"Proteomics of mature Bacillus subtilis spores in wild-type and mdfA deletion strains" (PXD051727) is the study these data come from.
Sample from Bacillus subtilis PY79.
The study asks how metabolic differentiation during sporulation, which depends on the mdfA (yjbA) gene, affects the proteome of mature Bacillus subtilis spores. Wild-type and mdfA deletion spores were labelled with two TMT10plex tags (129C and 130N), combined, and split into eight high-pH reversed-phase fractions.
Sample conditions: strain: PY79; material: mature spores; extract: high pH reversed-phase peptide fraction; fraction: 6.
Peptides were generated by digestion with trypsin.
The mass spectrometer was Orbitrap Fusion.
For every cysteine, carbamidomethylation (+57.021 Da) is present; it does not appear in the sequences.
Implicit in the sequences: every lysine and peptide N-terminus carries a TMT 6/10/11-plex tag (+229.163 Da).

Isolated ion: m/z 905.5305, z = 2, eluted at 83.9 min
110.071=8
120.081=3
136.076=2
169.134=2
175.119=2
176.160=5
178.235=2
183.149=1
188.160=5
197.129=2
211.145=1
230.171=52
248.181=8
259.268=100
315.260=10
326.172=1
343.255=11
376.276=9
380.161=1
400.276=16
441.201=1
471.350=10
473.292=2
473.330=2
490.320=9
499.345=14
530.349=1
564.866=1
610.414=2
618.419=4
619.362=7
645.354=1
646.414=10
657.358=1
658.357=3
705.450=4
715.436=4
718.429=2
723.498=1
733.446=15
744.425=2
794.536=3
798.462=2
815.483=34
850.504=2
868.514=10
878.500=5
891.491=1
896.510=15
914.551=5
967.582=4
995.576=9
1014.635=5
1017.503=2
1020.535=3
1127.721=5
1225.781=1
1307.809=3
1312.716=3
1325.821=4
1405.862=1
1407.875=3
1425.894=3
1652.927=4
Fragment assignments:
| m/z | ion |
|---|---|
| 376.28 | y1 +K |
| 490.32 | y2 +N |
| 619.36 | y3 +E |
| 718.43 | y4 +V |
| 815.48 | y5 +P |
| 914.55 | y6 +V |
| 343.26 | b1 +I |
| 400.28 | b2 +G |
| 499.35 | b3 +V |
| 646.41 | b4 +F |
| 733.45 | b5 +S |
| 896.51 | b6 +Y |
| 995.58 | b7 +V |
| 473.29 | y2-NH3 |
| 798.46 | y5-NH3 |
| 715.44 | b5-H2O |
| 878.50 | b6-H2O |
| 315.26 | a1 |
| 471.35 | a3 |
| 618.42 | a4 |
| 705.45 | a5 |
| 868.51 | a6 |
| 967.58 | a7 |
| 169.13 | VP-CO internal |
| 197.13 | VP internal |
| 326.17 | PVE internal |
| 120.08 | F immonium |
| 136.08 | Y immonium |
| 230.17 | cleaved tag |
Ranked matches:
#1 IGVFSYVPVENK (confidence 0.99)
Elemental formula: C80[13C]8H138N16[15N]2O22 | Monoisotopic mass: 1809.0442 Da | Matched intensity: 59% | Cleavages seen: 11 of 11 | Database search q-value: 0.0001 | Protein: Sporulation protein YpeB (ypeB, P38490) | Position in protein: 326-337 | Protein's organism: Bacillus subtilis | Neutral mass: 1809.046 Da